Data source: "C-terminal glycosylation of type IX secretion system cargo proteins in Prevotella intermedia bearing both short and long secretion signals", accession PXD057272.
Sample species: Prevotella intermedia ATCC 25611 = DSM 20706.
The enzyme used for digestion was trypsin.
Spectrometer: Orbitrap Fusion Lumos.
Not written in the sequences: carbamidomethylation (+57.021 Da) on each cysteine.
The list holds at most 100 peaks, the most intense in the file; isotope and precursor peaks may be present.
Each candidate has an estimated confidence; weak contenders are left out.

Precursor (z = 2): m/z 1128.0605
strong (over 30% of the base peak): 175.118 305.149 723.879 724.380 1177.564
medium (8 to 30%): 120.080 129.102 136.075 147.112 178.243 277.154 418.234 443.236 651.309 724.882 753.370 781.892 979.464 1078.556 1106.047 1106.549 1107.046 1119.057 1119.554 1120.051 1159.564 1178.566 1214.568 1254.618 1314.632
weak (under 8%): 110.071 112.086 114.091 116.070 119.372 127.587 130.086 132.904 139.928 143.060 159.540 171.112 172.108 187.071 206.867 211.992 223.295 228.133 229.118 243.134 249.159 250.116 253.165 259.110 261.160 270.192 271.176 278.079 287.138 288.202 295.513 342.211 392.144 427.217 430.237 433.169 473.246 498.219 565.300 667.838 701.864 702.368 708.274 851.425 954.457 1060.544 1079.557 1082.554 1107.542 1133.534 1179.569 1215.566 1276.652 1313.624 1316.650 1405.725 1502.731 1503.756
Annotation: 112.086 -> immonium R-NH3 | 114.091 -> a1 | 120.080 -> immonium F | 136.075 -> immonium Y | 175.118 -> y1 | 229.118 -> int DL | 261.160 -> int LF | 270.192 -> y2-H2O | 271.176 -> y2-NH3 | 277.154 -> a2 | 287.138 -> b2-H2O | 288.202 -> y2 | 305.149 -> b2 | 342.211 -> y3-NH3 | 392.144 -> int FED | 418.234 -> b3 | 565.300 -> b4 | 723.879 -> y12++ | 724.380 -> y12++ 13C | 724.882 -> y12++ 13C2 | 753.370 -> y6 | 979.464 -> y8 | 1060.544 -> b8-H2O | 1078.556 -> b8 | 1079.557 -> b8 13C | 1119.057 -> p-H2O++ | 1119.554 -> p-NH3++ | 1120.051 -> p-NH3++ 13C | 1177.564 -> y10 | 1178.566 -> y10 13C | 1179.569 -> y10 13C2 | 1276.652 -> b10 | 1316.650 -> y11-NH3
Top hit: [+42.0106]-VYLFEDLRPTPECSFAIR
Confidence: 0.85
Other candidates: none found
PTMs: acetylation on the N-terminus; Chemical formula: C103H155N25O30S; Calculated monoisotopic mass: 2254.1092 Da; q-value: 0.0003; Order not fixed by the main ion series: V1-Y2, E5-D6, L7-R8, P9-T10, P11-E12, C13-A16